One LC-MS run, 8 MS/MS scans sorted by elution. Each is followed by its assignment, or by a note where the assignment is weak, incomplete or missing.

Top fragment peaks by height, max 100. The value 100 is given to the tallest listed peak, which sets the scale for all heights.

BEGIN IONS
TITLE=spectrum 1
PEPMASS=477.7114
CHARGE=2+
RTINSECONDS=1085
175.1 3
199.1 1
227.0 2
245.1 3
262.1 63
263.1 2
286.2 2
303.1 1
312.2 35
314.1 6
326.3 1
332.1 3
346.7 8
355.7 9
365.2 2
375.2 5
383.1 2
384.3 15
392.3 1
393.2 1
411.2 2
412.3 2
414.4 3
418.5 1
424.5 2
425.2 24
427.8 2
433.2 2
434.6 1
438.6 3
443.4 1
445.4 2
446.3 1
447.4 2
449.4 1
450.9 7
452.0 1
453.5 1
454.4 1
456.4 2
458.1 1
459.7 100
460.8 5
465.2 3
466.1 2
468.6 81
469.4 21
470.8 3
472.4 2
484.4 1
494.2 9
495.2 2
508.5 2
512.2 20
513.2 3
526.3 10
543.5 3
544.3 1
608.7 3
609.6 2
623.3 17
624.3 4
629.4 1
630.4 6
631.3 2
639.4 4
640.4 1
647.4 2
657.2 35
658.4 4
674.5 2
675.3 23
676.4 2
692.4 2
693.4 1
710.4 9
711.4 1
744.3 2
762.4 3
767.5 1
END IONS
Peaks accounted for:
m/z 175.1: y1
m/z 262.1: y2
m/z 425.2: y3
m/z 526.3: y4
m/z 623.3: y5
m/z 312.2: y5++
m/z 710.4: y6
m/z 355.7: y6++
m/z 332.1: b3
m/z 314.1: b3-H2O
m/z 512.2: b5-H2O
m/z 675.3: b6-H2O
m/z 762.4: b7-H2O
m/z 468.6: precursor-H2O++
m/z 513.2: b5-H2O 13C
m/z 624.3: y5 13C
m/z 676.4: b6-H2O 13C
m/z 711.4: y6 13C
Candidate: EDSPTYSR (prob. 95%)
Mass error: -0.8 ppm; Intensity explained: 51%; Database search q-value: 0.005

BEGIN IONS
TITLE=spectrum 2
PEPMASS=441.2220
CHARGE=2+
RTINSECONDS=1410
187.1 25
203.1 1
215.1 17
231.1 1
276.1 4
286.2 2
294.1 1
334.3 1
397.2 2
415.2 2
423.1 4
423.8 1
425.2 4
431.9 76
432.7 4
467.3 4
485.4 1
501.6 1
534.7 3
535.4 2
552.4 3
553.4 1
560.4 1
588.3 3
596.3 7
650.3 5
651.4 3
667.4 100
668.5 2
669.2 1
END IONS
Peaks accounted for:
m/z 467.3: y3
m/z 596.3: y4
m/z 667.4: y5
m/z 215.1: b2
m/z 415.2: b4
m/z 650.3: y5-NH3
m/z 397.2: b4-H2O
m/z 187.1: a2
m/z 431.9: precursor-H2O++
m/z 668.5: y5 13C
Candidate: TIAEYER (prob. 65%); else anything else (prob. 35%)

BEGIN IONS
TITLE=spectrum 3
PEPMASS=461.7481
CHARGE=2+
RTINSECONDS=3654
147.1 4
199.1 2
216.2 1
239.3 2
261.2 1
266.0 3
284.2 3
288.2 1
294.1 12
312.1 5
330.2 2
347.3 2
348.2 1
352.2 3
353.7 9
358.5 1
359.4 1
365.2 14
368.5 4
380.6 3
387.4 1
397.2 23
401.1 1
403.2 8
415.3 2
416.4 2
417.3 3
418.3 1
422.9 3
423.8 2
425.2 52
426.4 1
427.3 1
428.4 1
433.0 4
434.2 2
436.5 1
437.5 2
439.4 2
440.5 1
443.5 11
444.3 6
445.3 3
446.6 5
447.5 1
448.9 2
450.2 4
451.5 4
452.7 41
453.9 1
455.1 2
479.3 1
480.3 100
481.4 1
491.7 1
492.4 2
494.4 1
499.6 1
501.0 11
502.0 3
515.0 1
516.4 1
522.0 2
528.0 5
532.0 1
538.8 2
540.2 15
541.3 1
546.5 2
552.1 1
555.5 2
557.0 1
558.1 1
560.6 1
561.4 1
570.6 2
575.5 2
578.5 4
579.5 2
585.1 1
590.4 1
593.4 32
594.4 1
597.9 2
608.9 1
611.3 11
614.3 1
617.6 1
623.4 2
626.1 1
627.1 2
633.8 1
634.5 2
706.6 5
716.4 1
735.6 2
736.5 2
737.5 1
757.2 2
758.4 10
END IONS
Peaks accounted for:
m/z 147.1: y1
m/z 294.1: y2
m/z 365.2: y3
m/z 480.3: y4
m/z 593.4: y5
m/z 706.6: y6
m/z 353.7: y6++
m/z 397.2: y7++
m/z 443.5: b4
m/z 575.5: y5-H2O
m/z 312.1: b3-H2O
m/z 425.2: b4-H2O
m/z 540.2: b5-H2O
m/z 611.3: b6-H2O
m/z 758.4: b7-H2O
m/z 452.7: precursor-H2O++
m/z 426.4: b4-H2O 13C
m/z 481.4: y4 13C
m/z 541.3: b5-H2O 13C
m/z 594.4: y5 13C
Candidate: ESIIDAFK (prob. 98%)
Mass error: +1.0 ppm; Intensity explained: 68%; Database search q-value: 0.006

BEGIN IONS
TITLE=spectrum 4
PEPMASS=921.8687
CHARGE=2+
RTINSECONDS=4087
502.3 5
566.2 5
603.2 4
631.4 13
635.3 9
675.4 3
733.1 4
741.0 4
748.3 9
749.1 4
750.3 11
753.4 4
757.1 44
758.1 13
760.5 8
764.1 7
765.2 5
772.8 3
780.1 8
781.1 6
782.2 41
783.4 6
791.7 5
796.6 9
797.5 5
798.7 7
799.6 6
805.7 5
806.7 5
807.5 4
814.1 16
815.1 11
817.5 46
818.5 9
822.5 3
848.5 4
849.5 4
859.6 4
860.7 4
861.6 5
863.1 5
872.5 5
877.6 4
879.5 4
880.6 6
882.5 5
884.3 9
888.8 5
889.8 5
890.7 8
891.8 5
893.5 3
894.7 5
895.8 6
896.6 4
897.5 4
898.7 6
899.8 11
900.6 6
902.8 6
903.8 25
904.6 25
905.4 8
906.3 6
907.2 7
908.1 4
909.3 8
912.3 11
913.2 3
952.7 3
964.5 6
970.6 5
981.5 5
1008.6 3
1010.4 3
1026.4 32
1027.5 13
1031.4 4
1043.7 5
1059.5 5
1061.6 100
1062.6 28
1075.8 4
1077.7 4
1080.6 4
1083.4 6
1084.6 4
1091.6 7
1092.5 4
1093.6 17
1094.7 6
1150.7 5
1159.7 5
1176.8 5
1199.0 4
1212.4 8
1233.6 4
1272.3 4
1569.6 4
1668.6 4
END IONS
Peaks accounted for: none made
Candidate: not identified

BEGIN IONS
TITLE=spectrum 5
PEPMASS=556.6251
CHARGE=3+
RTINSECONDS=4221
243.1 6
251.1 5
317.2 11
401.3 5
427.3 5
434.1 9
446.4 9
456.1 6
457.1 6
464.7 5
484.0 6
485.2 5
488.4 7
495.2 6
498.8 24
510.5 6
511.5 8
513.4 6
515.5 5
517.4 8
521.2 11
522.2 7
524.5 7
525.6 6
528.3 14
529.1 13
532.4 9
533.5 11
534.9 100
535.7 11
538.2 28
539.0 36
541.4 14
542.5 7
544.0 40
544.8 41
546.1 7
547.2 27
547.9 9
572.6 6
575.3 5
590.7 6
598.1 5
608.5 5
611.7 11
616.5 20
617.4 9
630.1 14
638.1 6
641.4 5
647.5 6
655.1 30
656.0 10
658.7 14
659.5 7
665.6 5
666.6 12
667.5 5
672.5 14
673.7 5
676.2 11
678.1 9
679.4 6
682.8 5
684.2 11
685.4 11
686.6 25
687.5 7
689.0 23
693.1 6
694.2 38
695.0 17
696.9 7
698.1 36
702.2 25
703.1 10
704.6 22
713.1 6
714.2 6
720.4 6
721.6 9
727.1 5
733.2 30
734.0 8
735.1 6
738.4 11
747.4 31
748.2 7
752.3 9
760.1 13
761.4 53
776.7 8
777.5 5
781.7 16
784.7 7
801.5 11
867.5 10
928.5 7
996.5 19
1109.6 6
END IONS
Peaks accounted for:
m/z 317.2: y3
m/z 446.4: y4
m/z 672.5: y6
m/z 801.5: y7
m/z 401.3: y7++
m/z 488.4: b4
m/z 575.3: b5
m/z 738.4: b6
m/z 867.5: b7
m/z 434.1: b7++
m/z 996.5: b8
m/z 498.8: b8++
m/z 1109.6: b9
m/z 611.7: b10++
m/z 676.2: b11++
m/z 761.4: b13++
m/z 541.4: y5-H2O
m/z 547.2: y9++ or a5
Candidate: KLDMSYEEIIEGIK (prob. 98%)
Mass error: +2.8 ppm; Intensity explained: 20%; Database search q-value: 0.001

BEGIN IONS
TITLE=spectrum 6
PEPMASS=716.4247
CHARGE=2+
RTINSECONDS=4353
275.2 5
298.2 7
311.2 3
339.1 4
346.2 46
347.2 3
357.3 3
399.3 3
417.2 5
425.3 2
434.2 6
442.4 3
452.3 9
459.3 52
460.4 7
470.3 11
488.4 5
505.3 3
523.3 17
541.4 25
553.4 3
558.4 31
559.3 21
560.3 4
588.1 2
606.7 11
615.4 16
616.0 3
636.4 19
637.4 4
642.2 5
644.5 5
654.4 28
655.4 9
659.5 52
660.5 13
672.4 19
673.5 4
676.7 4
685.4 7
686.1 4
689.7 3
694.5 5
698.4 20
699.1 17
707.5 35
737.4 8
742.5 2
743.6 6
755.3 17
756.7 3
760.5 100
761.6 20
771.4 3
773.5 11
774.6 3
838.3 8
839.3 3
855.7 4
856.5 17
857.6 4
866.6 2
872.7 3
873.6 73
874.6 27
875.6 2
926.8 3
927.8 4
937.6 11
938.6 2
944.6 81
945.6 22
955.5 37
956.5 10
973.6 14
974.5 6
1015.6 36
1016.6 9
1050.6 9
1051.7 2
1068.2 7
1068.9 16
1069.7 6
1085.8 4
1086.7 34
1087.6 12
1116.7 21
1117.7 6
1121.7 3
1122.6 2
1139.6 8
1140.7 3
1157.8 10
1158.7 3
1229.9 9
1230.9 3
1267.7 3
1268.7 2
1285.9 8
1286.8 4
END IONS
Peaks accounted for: none made
Candidate: unidentified

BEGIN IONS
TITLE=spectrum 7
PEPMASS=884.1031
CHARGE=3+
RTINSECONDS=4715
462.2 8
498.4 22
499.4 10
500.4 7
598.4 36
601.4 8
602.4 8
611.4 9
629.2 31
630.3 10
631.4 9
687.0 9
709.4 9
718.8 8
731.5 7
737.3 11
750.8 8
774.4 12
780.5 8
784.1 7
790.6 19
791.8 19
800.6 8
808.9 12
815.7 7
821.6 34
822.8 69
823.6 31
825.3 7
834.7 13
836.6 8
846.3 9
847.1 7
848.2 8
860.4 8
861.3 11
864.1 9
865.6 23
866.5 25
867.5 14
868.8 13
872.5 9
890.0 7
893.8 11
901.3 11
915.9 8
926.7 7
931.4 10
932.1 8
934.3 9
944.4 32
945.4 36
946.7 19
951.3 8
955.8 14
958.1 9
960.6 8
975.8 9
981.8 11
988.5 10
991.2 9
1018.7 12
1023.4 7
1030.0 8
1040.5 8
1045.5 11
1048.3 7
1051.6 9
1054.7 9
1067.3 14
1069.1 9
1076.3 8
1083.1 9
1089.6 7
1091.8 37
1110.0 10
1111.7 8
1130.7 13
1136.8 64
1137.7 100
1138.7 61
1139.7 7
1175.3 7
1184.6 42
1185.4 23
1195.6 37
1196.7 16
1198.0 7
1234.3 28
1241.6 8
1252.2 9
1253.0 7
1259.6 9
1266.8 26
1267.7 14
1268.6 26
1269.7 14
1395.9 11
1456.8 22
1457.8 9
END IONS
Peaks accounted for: none made
Candidate: no confident match

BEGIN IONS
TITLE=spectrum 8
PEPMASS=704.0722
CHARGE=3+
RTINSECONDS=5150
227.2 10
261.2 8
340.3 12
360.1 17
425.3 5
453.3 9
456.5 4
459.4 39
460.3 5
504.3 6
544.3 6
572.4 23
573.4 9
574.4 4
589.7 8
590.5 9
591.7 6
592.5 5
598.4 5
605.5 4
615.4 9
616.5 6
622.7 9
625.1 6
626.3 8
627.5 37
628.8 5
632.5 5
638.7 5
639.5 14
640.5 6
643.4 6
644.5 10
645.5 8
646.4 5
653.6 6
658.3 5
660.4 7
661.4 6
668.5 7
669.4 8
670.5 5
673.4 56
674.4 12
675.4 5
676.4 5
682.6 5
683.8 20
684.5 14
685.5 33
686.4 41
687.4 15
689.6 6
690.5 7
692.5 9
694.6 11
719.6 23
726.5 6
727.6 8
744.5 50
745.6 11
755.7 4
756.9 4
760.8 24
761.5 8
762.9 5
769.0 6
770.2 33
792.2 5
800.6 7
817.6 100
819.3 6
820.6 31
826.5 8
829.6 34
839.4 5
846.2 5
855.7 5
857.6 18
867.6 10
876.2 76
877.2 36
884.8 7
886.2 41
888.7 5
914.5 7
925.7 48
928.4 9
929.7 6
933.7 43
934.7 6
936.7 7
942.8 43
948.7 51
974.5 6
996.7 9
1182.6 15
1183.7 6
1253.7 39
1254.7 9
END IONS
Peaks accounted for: none made
Candidate: not identified

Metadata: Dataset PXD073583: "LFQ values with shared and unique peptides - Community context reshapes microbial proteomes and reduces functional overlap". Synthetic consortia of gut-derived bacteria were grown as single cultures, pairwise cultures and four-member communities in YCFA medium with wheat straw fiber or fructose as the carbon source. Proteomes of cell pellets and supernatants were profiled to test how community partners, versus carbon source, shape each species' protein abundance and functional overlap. Cell pellets sonicated, proteins separated by SDS-PAGE with in-gel digestion, or S-Trap plus basic pH reversed-phase fractionation for pairwise pellets; supernatants enriched with StrataClean beads then gel. C18 nanoLC, CID data-dependent MS/MS on LTQ Orbitrap, Velos Pro or Elite. Conditions of this sample: medium: YCFA medium. Protein cleavage by trypsin. The method of fragmentation was CID. Low-resolution MS/MS; allow 0.5 m/z on fragment masses.